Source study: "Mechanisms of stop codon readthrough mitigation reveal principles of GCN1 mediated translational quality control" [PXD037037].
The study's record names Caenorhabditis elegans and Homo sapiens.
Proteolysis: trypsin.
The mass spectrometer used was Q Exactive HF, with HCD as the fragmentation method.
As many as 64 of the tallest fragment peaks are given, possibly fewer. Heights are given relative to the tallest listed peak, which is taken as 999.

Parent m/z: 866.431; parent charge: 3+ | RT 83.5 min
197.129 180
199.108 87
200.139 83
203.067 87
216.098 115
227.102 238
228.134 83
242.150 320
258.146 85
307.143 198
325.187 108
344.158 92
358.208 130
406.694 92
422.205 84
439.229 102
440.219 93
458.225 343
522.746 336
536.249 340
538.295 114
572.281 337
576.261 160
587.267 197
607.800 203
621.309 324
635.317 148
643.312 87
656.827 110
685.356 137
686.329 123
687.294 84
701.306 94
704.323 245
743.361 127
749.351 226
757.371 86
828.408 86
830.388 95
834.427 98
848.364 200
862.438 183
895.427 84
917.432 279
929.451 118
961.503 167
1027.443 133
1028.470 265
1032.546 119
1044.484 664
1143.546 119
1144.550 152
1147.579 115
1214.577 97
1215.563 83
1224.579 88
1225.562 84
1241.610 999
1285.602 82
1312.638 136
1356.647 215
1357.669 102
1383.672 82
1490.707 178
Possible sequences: {"KEEAPSTSVDVAAAPVQNVQNDAEK": 0.99}
Chemical formula: C108H177N31O43
Calculated monoisotopic mass: 2596.2617 Da
Backbone bonds with an ion: 14 of 24
Protein: Ataxin-2 homolog (atx-2, G5ED29)
Residues whose order the peaks leave open: K1-E2, E3-A4, P5-T7, V16-Q17, N18-V19, N21-K25
Fragment ions:
197.13  int. PV
200.14  int. VQ-CO
228.13  int. VQ
242.15  int. VAA
258.15  b2
325.19  int. PVQ
406.69  b8-H2O++
439.23  int. PVQN
440.22  b4-H2O
458.23  b4
522.75  b10++
538.30  int. PVQNV
572.28  b11++
576.26  y5
587.27  int. PSTSVD
607.80  b12++
621.31  y11++
643.31  b13++
656.83  y12++
687.29  y6-NH3
704.32  y6
743.36  b7
830.39  b8
917.43  y8
929.45  b9
1027.44  b10-NH3
1028.47  y9-NH3
1044.48  b10
1143.55  b11
1144.55  y10
1214.58  b12
1224.58  y11-NH3
1241.61  y11
1285.60  b13
1312.64  y12
1356.65  b14
1383.67  y13